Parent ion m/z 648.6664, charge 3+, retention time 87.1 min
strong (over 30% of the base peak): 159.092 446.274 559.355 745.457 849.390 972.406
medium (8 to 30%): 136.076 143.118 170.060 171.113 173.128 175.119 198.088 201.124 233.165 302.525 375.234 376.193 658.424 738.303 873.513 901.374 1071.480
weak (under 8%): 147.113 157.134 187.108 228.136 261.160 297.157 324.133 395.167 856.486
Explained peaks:
175.12 y1
375.23 y3
446.27 y4
559.36 y5
658.42 y6
745.46 y7
873.51 y8
738.30 b6
901.37 b7
972.41 b8
1071.48 b9
856.49 y8-NH3
201.12 a2
143.12 int AV-CO
171.11 int AV
187.11 int SV
228.14 int VQ
395.17 int EHQ
136.08 Y immonium
Proposed peptides: {"DLDEHQYAVQSVLASLR": "confident"}
Mods: none
Molecular formula: C84H134N24O29
Calculated monoisotopic mass: 1942.9749 Da
Intensity explained: 60%
Bond coverage: 10 of 16

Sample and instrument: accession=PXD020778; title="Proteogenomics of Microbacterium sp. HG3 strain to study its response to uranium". Sample from Microbacterium sp. Experimental condition: strain: HG3. Protein cleavage by trypsin. Acquisition was done on Q Exactive HF.